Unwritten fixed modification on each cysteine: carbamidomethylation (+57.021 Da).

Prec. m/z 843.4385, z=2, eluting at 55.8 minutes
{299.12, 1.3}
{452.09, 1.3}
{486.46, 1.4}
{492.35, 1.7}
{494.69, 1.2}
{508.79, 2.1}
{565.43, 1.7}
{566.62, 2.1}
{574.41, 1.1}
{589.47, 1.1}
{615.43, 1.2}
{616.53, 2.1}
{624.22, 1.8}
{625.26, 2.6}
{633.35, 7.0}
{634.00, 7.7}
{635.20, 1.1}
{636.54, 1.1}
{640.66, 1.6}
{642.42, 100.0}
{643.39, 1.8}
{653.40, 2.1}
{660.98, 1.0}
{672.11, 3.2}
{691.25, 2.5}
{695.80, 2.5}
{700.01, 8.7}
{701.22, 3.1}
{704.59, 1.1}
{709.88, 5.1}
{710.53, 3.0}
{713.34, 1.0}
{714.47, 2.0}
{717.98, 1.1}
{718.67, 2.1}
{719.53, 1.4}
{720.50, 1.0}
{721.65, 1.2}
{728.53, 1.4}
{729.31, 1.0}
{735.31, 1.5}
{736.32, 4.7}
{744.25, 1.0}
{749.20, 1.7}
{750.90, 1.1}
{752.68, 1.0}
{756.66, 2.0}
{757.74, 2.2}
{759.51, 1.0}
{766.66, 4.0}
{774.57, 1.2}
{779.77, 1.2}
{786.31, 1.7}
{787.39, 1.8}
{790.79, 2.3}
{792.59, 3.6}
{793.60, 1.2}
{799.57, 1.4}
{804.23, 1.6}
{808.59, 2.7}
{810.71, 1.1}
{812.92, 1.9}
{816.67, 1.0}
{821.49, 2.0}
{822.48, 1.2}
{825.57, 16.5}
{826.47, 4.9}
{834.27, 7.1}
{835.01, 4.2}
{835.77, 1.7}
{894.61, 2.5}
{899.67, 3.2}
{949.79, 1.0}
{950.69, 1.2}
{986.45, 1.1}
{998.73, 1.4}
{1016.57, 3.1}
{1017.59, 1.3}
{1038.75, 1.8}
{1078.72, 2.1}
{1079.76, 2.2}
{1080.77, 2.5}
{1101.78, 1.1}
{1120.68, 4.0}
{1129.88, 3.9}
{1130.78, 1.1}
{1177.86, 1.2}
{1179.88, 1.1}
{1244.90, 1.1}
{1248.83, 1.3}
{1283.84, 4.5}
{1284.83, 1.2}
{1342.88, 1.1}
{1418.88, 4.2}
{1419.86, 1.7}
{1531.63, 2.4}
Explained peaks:
y5 566.62
y7 792.59
y11 1283.84
y11 2+ 642.42
y12 2+ 700.01
b7 894.61
b9 1120.68
b11 2+ 653.40
b12 1418.88
y7 iso1 793.60
y11 iso1 1284.83
b12 iso1 1419.86
Leading candidate: WTDPNNR[+10.0083]PEQGLLK[+8.0142] (0.99)
Modifications: a heavy SILAC label on R7 and a heavy SILAC label on K14
Chemical formula: C61[13C]12H114N16[15N]6O23
Explained intensity: 42%
Cleavages seen: 6 of 13
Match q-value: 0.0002
Protein: 3-isopropylmalate dehydrogenase (leuB, P65100)
Organism: Staphylococcus aureus
Neutral mass: 1684.862 Da
Order not fixed by the main ion series: W1-T2, P4-R7, P8-E9, Q10-G11, L13-K14

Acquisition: The biological source of the sample is Staphylococcus aureus subsp. aureus str. Newman. The enzyme used for digestion was trypsin. The experiment used CID for fragmentation. Fragments were measured at unit resolution, so match them within 0.5 m/z.